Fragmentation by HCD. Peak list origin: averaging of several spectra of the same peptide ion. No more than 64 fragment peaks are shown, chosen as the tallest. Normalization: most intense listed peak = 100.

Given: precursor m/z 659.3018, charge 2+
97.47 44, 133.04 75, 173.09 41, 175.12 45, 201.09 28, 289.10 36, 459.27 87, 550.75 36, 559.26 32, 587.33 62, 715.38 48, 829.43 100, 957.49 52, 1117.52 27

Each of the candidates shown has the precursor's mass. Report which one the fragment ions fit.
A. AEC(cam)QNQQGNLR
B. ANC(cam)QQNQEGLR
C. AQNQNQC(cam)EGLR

A (AEC(cam)QNQQGNLR).

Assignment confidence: secure, 99%
Fragment matches: 829.43 -> y7, 459.27 -> y4, 133.04 -> imm. C(cam), 587.33 -> y5, 957.49 -> y8, 715.38 -> y6, 175.12 -> y1, 173.09 -> a2, 289.10 -> internal C(cam)Q, 550.75 -> y9-17(2+), 559.26 -> y9(2+), 201.09 -> b2, 1117.52 -> y9